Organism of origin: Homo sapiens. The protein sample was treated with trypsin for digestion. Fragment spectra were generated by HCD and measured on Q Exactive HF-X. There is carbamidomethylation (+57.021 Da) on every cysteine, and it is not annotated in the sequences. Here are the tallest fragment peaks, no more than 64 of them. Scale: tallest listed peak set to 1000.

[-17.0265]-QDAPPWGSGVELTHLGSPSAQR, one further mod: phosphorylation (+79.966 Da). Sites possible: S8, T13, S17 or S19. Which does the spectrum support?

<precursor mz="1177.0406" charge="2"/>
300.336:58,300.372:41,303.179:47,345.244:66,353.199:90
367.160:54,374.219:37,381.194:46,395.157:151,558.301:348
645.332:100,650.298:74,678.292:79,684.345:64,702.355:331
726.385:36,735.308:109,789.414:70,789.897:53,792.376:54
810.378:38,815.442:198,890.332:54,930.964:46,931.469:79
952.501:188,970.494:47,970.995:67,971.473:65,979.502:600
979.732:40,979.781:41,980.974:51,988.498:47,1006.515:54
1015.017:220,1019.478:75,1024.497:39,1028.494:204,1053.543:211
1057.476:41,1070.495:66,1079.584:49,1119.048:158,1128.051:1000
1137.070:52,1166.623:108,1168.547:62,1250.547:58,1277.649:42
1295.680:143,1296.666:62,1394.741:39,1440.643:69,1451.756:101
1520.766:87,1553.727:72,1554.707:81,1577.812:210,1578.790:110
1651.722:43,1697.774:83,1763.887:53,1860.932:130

The fragment evidence, y10 at 1053.543, y11 at 1166.623 and y12 at 1295.680, agrees with S8 but not with T13. y7 at 702.355, y8 at 815.442 and y10 at 1053.543 can be explained by S8 but not by S17. The fragment evidence, y5 at 558.301, y7 at 702.355 and y10 at 1053.543, agrees with S8 but not with S19. The modification resides on S8; written in full, [-17.0265]-QDAPPWGS[+79.9663]GVELTHLGSPSAQR.

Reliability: 0.99
What each peak is:
mz,ion
303.18,y2
367.16,a4
374.22,y3
381.19,int(PPW)
395.16,b4
558.30,y5
645.33,y6
650.30,a6
678.29,b6
684.35,y7-H2O
702.36,y7
726.39,y14++
735.31,b7
789.41,y16-H3PO4++
815.44,y8
930.96,y18-H3PO4++
931.47,y18-H3PO4++ M+1
952.50,y9
979.50,y19-H3PO4++
1015.02,y20-H3PO4++
1019.48,y19-H2O++
1028.49,y19++
1053.54,y10
1128.05,precursor-H3PO4++
1166.62,y11
1277.65,y12-H2O
1295.68,y12
1394.74,y13
1440.64,b14-H3PO4
1451.76,y14
1520.77,y15-H3PO4
1553.73,b15-H3PO4
1577.81,y16-H3PO4
1651.72,b15
1697.77,b17-H3PO4
1763.89,y17-H3PO4
1860.93,y18-H3PO4